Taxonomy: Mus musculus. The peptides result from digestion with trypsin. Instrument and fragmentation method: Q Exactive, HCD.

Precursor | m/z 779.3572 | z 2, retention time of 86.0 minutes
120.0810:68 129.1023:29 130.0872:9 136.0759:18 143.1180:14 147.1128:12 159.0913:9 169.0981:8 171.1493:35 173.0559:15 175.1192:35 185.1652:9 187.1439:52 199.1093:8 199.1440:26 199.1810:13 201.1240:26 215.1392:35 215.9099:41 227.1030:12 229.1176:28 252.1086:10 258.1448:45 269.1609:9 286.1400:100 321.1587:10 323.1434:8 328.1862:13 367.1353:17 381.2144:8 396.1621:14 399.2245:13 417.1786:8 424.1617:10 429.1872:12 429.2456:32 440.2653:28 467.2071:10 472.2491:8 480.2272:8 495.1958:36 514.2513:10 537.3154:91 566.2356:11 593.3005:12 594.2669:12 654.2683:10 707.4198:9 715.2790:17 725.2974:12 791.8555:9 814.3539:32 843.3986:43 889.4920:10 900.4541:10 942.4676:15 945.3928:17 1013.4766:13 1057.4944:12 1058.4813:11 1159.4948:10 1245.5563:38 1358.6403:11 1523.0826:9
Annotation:
  429.1872 y4
  715.2790 y7
  814.3539 y8
  945.3928 y9
  1159.4948 y11
  173.0559 b2
  286.1400 b3
  399.2245 b4
  514.2513 b5
  900.4541 b9
  381.2144 b4-H2O
  258.1448 a3
  328.1862 int. LDV
  367.1353 int. DNH
Sequences that fit: {"DGLLDVMVGDNHAAM": "99%"}
Modifications: none
Monoisotopic mass: 1556.6963 Da
Mass error: +2.3 ppm
Intensity explained: 24%
Bonds covered: 9 of 14
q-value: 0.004
From protein: Mucin-2 (Fcgbpl1, E9PVG8)
Precursor neutral mass: 1556.700 Da
Termini: one end was not made by the enzyme
Order not fixed by the main ion series: D1-G2, D10-N11, H12-M15